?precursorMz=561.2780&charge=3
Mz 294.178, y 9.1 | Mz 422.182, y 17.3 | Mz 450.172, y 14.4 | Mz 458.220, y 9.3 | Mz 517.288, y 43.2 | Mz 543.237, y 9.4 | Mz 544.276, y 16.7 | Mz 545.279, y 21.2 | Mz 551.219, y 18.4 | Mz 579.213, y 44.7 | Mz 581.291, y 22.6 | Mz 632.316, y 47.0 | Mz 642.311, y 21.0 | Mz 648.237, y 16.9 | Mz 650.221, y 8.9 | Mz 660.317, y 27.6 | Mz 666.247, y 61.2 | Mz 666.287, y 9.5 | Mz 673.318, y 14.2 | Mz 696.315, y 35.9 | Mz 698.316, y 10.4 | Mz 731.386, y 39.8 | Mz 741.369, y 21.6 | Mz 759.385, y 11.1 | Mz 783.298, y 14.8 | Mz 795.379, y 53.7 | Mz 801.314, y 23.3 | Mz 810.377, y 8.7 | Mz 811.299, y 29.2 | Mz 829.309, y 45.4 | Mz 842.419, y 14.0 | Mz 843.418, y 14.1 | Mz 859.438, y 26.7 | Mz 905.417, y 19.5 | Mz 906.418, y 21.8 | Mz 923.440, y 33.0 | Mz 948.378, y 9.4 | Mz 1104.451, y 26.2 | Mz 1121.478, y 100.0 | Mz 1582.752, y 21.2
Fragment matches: 795.38 y6, 632.32 y5-CH4SO, 517.29 y4-CH4SO, 731.39 a7, 696.32 y5, 923.44 y7, 660.32 b6, 859.44 y7-CH4SO, 581.29 y4, 906.42 y7-NH3, 741.37 b7-H2O, 1582.75 y13, 642.31 b6-H2O, 759.39 b7, 458.22 b4
Best match: VDKDTTVQVDMM[Oxidation]KR (0.60); else VDKDTTVQVDM[Oxidation]MKR (0.35)
The peaks do not settle the modification site.
Neutral mass: 1680.812 Da

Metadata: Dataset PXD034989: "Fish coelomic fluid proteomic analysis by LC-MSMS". Proteins were subjected to digestion with trypsin. The experiment used timsTOF Pro as its mass spectrometer.